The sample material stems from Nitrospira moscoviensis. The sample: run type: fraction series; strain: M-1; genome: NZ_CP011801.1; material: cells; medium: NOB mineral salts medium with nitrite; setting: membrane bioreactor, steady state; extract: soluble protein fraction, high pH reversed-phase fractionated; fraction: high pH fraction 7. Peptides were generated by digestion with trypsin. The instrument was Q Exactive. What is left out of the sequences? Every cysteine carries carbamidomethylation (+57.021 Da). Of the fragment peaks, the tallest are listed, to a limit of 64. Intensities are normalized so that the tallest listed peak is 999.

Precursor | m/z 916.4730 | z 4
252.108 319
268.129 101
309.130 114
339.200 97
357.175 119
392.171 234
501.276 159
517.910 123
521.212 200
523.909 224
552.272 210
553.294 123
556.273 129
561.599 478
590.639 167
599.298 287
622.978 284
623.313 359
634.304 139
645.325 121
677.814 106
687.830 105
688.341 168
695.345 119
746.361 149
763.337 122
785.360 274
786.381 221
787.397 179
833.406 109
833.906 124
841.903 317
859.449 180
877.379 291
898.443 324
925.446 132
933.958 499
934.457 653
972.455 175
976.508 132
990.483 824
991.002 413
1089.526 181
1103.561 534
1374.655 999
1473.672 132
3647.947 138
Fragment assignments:
y3	392.171
y4	521.212
y5	634.304
y6	763.337
y7	877.379
y9	1089.526
y12	1374.655
y12(2+)	687.830
b2	252.108
b3	309.130
b14(2+)	677.814
b16(2+)	785.360
b16(3+)	523.909
b17(2+)	841.903
b17(3+)	561.599
b18(2+)	898.443
b18(3+)	599.298
b19(2+)	933.958
b19(3+)	622.978
y8-H2O	972.455
b19-NH3(2+)	925.446
internal-INE	357.175
b19(3+) iso1	623.313
b19(2+) iso1	934.457
Best match: NHGAAAGATLEHSHSQLIALPIVPTSVINEIEGCR
Estimated confidence: 90%
Molecular formula: C157H256N48O51S
Calculated mass: 3661.8635 Da
Precursor mass error: -0.2 ppm
Explained intensity: 60%
Bonds covered: 14 of 34
Protein match: Galactose-1-phosphate uridylyltransferase (galT, A0A0K2GGP8)
Residues: 154-188
Residues the ladder does not order: N1-H2, A4-H14, S15-Q16, L20-V23, P24-S26, V27-I28, G33-R35